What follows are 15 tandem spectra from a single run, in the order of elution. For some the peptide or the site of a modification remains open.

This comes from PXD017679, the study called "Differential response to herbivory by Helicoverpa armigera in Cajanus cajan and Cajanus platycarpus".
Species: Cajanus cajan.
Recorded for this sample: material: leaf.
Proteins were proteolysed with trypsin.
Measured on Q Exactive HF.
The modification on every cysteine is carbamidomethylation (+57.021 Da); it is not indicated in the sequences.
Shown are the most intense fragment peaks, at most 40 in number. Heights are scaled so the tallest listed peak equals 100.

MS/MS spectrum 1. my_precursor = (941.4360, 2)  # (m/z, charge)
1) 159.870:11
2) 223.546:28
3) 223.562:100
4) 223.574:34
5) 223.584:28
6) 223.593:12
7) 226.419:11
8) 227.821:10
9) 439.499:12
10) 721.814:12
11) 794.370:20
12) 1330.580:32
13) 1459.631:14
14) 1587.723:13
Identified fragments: 1330.580: y11+, 794.370: y13++, 1459.631: y12+, 1587.723: y13+, 721.814: y12-NH3++
Best hit: FFKESSEEEREHAEK - uncertain, 60% / other - uncertain, 40%

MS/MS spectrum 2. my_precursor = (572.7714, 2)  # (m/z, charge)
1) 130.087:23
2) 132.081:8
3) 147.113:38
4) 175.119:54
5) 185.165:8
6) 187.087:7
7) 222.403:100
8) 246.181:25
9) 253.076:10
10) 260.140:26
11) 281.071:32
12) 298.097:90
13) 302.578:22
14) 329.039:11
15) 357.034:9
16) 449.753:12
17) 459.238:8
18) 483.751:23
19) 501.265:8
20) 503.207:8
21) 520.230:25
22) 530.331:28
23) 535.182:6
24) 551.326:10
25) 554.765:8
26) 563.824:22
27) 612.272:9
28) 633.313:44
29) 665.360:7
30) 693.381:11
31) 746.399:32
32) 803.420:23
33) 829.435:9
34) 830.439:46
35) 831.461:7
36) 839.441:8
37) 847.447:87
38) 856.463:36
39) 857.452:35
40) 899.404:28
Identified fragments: 298.097: b2+, 847.447: y7+, 175.119: y1+, 633.313: y5+, 746.399: y6+, 520.230: y4+, 483.751: y8-H2O++, 829.435: y7-H2O+, 503.207: y4-NH3+
Best hit: CHTILNCAR - secure, 99%
PTMs: only the fixed ones | Intensity explained: 37% | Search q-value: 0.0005 | Species: Cajanus cajan | Order taken from the database: C1-H2, N6-A8

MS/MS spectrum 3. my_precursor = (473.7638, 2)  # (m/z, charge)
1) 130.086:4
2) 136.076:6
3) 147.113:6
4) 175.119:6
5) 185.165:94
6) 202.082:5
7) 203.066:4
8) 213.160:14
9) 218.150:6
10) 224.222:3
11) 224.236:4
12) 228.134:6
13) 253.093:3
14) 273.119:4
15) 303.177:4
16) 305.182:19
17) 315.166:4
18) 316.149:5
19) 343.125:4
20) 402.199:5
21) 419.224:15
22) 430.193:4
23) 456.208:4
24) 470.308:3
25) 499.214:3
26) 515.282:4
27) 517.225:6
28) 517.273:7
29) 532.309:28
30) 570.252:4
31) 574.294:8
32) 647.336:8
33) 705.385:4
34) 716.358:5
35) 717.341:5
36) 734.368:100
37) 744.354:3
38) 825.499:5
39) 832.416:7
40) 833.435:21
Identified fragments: 734.368: y7+, 185.165: a2+, 532.309: y5+, 833.435: y8+, 305.182: y3+, 419.224: y4+, 213.160: b2+, 647.336: y6+, 228.134: int LN, 218.150: y2+, 147.113: y1+, 402.199: y4-NH3+, 716.358: y7-H2O+, 202.082: int NS, 316.149: int SDL, 717.341: y7-NH3+, 130.086: y1-NH3+, 430.193: int SDLN, 203.066: int SD, 515.282: y5-NH3+, 273.119: int NSA, 315.166: y6-H2O++
Best hit: LVSDLNSAK - secure, 99%
PTMs: none | Intensity explained: 81% | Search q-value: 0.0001 | Species: Cajanus cajan | Order taken from the database: none

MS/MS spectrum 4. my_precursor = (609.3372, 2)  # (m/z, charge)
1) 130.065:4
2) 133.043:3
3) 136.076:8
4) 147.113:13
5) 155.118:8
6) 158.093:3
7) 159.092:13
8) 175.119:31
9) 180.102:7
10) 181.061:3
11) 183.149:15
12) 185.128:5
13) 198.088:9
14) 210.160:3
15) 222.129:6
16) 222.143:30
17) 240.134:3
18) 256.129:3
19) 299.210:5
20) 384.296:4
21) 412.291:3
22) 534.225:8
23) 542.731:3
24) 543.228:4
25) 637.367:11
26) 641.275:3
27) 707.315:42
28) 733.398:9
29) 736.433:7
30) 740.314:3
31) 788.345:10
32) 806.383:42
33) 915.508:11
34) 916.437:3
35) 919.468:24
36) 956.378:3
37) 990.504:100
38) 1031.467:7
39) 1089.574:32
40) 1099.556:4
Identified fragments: 990.504: y9+, 806.383: y7+, 707.315: y6+, 1089.574: y10+, 175.119: y1+, 919.468: y8+, 185.128: int AL, 299.210: b3+, 384.296: a4+, 210.160: b2-H2O+, 133.043: imm C(cam), 412.291: b4+, 158.093: y1-NH3+
Best hit: KVALVVCTGDR - secure, 99%
PTMs: only the fixed ones | Intensity explained: 59% | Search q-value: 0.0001 | Species: Cajanus cajan | Order taken from the database: V6-D10

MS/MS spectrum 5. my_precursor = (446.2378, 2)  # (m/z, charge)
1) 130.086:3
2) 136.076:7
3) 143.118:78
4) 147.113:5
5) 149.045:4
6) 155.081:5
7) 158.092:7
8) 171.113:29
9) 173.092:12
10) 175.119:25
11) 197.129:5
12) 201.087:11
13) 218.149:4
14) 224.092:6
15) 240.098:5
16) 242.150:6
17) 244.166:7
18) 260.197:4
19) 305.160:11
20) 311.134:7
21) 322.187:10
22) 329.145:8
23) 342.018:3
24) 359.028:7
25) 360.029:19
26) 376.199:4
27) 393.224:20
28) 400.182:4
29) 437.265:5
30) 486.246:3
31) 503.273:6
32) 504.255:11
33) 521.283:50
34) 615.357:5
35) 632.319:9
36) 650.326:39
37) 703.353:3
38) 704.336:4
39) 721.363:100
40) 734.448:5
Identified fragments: 721.363: y6+, 143.118: a2+, 521.283: y4+, 650.326: y5+, 171.113: b2+, 175.119: y1+, 393.224: y3+, 173.092: int AE-CO, 305.160: y2-NH3+, 504.255: y4-NH3+, 201.087: int AE, 322.187: y2+, 632.319: y5-H2O+, 329.145: int AEQ, 158.092: y1-NH3+, 311.134: int AEQ-H2O, 503.273: y4-H2O+, 242.150: b3+, 376.199: y3-NH3+, 400.182: int AEQA, 704.336: y6-NH3+, 703.353: y6-H2O+
Best hit: GLAEQAFR - secure, 99%
PTMs: none | Intensity explained: 82% | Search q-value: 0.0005 | Species: Cajanus cajan | Order taken from the database: G1-L2

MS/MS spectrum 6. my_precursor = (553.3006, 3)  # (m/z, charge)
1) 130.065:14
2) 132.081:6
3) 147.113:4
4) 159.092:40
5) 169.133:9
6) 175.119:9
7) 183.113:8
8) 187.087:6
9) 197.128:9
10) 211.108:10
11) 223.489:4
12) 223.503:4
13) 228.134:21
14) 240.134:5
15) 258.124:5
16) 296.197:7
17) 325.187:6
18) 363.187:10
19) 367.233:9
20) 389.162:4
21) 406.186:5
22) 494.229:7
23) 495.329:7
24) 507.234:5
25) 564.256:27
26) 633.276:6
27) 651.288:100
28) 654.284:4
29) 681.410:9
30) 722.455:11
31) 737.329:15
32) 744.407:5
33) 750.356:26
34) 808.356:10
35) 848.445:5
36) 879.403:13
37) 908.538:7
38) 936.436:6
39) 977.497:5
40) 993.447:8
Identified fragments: 651.288: y6+, 159.092: imm W, 564.256: y5+, 750.356: y7+, 228.134: b2+, 722.455: b7+, 211.108: b2-NH3+, 175.119: y1+, 169.133: int PV-CO, 367.233: int PVVA, 197.128: int PV, 908.538: b8+, 296.197: int PVV, 633.276: y6-H2O+, 936.436: y8+, 258.124: int AW, 406.186: y3+, 507.234: y4+, 389.162: y3-NH3+
Best hit: VQKPVVAWVSGTCAR - secure, 99%
PTMs: only the fixed ones | Intensity explained: 67% | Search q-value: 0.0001 | Species: Cajanus cajan | Order taken from the database: V1-Q2, K3-A7, C13-A14

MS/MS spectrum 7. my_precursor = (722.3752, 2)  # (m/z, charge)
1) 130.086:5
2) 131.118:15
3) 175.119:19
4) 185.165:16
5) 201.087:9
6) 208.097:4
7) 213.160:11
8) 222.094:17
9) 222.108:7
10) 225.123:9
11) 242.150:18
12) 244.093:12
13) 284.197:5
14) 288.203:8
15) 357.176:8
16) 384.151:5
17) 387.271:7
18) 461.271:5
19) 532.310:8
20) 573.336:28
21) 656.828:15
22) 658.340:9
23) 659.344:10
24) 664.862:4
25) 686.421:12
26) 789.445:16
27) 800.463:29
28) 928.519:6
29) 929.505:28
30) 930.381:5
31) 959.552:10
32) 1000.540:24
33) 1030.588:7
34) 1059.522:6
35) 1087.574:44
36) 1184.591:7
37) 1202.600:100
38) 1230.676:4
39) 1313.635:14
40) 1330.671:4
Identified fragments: 1202.600: y11+, 1087.574: y10+, 800.463: y7+, 929.505: y8+, 573.336: y5+, 1000.540: y9+, 175.119: y1+, 242.150: b2+, 185.165: int VL-CO, 656.828: y12-H2O++, 1313.635: y12-NH3+, 686.421: y6+, 244.093: int QD, 213.160: int VL, 201.087: int AE, 225.123: b2-NH3+, 357.176: b3+, 288.203: y2+, 387.271: y3+, 1184.591: y11-H2O+, 1330.671: y12+
Best hit: IQDSAENLGEVLR - secure, 99%
PTMs: none | Intensity explained: 74% | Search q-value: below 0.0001 | Species: Cajanus cajan | Order taken from the database: G9-E10

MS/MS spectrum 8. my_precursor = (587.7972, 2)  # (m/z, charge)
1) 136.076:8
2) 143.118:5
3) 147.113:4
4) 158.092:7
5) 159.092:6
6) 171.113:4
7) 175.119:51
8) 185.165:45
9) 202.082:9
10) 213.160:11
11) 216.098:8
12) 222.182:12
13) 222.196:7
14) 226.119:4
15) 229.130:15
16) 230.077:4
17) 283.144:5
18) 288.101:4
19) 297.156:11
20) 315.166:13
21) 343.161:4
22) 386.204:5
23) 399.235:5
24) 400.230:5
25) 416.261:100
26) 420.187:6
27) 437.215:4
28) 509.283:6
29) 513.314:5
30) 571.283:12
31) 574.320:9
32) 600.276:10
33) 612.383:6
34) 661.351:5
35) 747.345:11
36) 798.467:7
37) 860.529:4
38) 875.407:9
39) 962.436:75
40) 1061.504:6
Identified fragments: 962.436: y8+, 175.119: y1+, 185.165: a2+, 315.166: int VSGA, 213.160: b2+, 747.345: y5+, 600.276: y4+, 875.407: y7+, 216.098: int SGA, 136.076: imm Y, 158.092: y1-NH3+, 420.187: y3-NH3+, 1061.504: y9+, 437.215: y3+
Best hit: LVSGAFYFDR - secure, 99%
PTMs: none | Intensity explained: 50% | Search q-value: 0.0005 | Species: Cajanus cajan | Order taken from the database: G4-A5, F8-D9

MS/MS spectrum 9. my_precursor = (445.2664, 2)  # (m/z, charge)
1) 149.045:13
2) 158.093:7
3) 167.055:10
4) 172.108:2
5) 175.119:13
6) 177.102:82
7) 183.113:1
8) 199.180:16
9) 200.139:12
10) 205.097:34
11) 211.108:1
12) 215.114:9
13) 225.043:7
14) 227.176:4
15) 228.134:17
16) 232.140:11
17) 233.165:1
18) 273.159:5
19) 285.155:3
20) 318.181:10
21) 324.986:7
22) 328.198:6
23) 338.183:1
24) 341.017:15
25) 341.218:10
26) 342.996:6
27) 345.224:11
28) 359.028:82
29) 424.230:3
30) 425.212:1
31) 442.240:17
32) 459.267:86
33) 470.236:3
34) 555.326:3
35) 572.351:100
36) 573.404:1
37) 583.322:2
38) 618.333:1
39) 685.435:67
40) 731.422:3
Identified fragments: 572.351: y5+, 459.267: y4+, 177.102: a2+, 685.435: y6+, 205.097: b2+, 442.240: y4-NH3+, 228.134: int IN, 199.180: int LI-CO, 175.119: y1+, 200.139: int IN-CO, 345.224: y3+, 232.140: y2+, 318.181: b3+, 341.218: int LIN, 215.114: y2-NH3+, 158.093: y1-NH3+, 328.198: y3-NH3+, 227.176: int LI, 555.326: y5-NH3+, 285.155: int NIG
Best hit: GFLINIGR - secure, 99%
PTMs: none | Intensity explained: 76% | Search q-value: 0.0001 | Species: Cajanus cajan | Order taken from the database: G1-F2

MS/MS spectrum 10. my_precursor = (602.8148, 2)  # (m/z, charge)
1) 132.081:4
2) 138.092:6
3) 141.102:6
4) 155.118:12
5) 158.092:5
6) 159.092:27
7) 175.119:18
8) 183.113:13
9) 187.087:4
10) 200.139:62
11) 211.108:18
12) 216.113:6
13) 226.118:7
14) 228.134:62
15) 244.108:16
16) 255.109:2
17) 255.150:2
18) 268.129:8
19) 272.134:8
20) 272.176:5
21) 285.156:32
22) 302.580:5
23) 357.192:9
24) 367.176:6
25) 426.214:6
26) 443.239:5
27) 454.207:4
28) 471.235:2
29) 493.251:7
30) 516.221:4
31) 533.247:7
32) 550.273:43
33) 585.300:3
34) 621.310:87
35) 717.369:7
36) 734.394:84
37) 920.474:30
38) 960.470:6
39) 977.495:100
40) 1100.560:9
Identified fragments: 977.495: y9+, 621.310: y6+, 734.394: y7+, 228.134: b2+, 200.139: a2+, 550.273: y5+, 285.156: b3+, 920.474: y8+, 159.092: imm W, 211.108: b2-NH3+, 175.119: y1+, 244.108: int GW, 357.192: int LGW, 272.134: y2-NH3+, 268.129: b3-NH3+, 493.251: y4+, 717.369: y7-NH3+, 533.247: y5-NH3+, 960.470: y9-NH3+, 216.113: int GW-CO, 158.092: y1-NH3+, 443.239: a4+, 454.207: b4-NH3+, 471.235: b4+
Best hit: NLGWLAGGFNR - secure, 99%
PTMs: none | Intensity explained: 87% | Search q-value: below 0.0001 | Species: Cajanus cajan | Order taken from the database: N1-L2, G8-N10

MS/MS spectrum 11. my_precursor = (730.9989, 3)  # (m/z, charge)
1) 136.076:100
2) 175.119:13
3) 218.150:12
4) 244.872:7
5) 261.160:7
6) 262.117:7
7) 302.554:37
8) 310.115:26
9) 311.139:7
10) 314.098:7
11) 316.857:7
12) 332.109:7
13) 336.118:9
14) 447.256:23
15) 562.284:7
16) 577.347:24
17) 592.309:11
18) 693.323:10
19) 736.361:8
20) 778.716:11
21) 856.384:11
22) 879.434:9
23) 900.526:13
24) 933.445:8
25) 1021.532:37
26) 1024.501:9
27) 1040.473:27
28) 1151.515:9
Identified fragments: 136.076: imm Y, 1040.473: y9+, 310.115: int GHD, 447.256: y4+, 218.150: y2+, 856.384: y7+, 693.323: y6+, 336.118: b3+, 1151.515: b10+, 562.284: y5+, 261.160: int FL, 311.139: int YF
Best hit: GDYFLVGHDFPSYMDTQAK - probable, 90%
PTMs: none | Intensity explained: 54% | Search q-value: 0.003 | Species: Cajanus cajan | Order taken from the database: G1-Y3, F4-F10, P11-S12, T16-Q17, A18-K19

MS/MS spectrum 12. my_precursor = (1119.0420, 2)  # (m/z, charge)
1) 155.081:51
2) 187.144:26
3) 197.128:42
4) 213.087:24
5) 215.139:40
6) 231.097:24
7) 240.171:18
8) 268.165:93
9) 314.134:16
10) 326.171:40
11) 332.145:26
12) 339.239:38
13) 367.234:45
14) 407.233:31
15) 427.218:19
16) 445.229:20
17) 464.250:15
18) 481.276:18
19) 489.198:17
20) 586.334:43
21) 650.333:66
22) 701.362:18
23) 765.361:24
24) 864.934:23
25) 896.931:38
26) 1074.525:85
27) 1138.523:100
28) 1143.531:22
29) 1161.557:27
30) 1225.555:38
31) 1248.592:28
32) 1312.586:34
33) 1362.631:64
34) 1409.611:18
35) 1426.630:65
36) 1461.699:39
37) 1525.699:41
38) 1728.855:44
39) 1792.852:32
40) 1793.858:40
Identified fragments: 1138.523: y9+, 268.165: int PGL, 1426.630: y12+, 367.234: int PGLV, 197.128: b2-H2O+, 1525.699: y13+, 326.171: b3-H2O+, 215.139: b2+, 1793.858: y16+ isotope, 1225.555: y10+, 896.931: y16++, 1312.586: y11+, 1792.852: y16+, 187.144: a2+, 332.145: int TET, 445.229: b4+, 427.218: b4-H2O+, 481.276: int PGLVN, 1409.611: y12-NH3+, 314.134: int TET-H2O
Best hit: LTETPGLVNSSPYEDGWMIK - probable, 90%
PTMs: none | Intensity explained: 53% | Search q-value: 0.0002 | Species: Cajanus cajan | Order taken from the database: L1-T2, E3-T4, P5-L7, P12-K20

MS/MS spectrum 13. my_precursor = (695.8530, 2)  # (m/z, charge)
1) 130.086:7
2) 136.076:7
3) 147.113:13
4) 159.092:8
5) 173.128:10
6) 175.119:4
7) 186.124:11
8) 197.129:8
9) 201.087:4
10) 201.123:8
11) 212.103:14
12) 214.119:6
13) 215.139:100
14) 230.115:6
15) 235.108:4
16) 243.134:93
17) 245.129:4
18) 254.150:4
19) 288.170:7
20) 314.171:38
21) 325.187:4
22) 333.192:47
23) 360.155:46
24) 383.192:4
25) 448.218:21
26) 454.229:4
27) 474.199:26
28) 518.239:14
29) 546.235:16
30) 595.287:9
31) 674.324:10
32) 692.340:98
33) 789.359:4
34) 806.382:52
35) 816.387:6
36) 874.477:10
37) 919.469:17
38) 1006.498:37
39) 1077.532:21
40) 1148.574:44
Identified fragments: 215.139: a2+, 692.340: y5+, 243.134: b2+, 806.382: y6+, 333.192: y2+, 360.155: int PFD, 1148.574: y10+, 314.171: b3+, 1006.498: y8+, 474.199: int NPFD, 448.218: y3+, 1077.532: y9+, 919.469: y7+, 546.235: int PFDW, 212.103: int NP, 147.113: y1+, 674.324: y5-H2O+, 173.128: int SI-CO, 595.287: y4+, 159.092: imm W, 201.123: int SI, 130.086: y1-NH3+, 230.115: int AAS, 454.229: b5-H2O+, 245.129: int PF, 325.187: int INP, 201.087: int EA, 789.359: y6-NH3+
Best hit: LEAASINPFDWK - secure, 99%
PTMs: none | Intensity explained: 90% | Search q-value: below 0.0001 | Species: Cajanus cajan | Order taken from the database: L1-E2

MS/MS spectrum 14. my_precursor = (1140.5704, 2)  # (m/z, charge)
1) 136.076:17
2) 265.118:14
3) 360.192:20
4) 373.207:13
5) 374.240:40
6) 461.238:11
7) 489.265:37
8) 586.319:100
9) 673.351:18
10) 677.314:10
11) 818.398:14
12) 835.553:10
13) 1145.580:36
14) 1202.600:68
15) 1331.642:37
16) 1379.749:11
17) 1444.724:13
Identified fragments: 586.319: y6+, 1202.600: y12+, 374.240: y4+, 489.265: y5+, 1331.642: y13+, 1145.580: y11+, 360.192: b3-H2O+, 673.351: y7+, 136.076: imm Y, 265.118: int TY, 818.398: b7-H2O+, 1444.724: y14+, 461.238: b4-H2O+
Best hit: LTYTLDEIEGPFEVSPDGAVK - probable, 90%
PTMs: none | Intensity explained: 91% | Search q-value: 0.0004 | Species: Cajanus cajan | Order taken from the database: L1-E7, P11-V14, G18-K21

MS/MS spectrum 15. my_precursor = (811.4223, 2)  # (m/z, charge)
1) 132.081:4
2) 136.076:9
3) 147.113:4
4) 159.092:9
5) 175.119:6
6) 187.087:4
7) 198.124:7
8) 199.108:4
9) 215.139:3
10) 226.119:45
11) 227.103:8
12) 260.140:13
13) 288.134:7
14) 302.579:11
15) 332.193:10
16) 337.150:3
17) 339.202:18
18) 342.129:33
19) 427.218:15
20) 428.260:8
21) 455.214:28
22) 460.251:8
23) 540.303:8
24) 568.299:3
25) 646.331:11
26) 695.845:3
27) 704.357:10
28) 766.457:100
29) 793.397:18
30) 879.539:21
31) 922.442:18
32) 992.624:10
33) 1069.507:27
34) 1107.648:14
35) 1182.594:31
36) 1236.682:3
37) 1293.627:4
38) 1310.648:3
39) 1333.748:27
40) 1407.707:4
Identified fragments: 1182.594: y9+, 1069.507: y8+, 339.202: int PQL, 922.442: y7+, 793.397: y6+, 646.331: y5+, 332.193: y3+, 704.357: y11++, 159.092: imm W, 460.251: y4+, 1407.707: y11+, 147.113: y1+, 1293.627: y10-NH3+, 695.845: y11-NH3++, 215.139: b2+, 1310.648: y10+
Best hit: LTPQLFEFWQGQK - secure, 99%
PTMs: none | Intensity explained: 32% | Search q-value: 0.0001 | Species: Cajanus cajan | Order taken from the database: L1-T2, G11-Q12
Another precursor seems to contribute: TWPEDIIPLQPVGR, 2+, precursor 810.94. Ions: 175.119: y1+, 288.134: b2+, 428.260: y4+, 766.457: y7+, 879.539: y8+, 992.624: y9+, 1107.648: y10+, 1333.748: y12+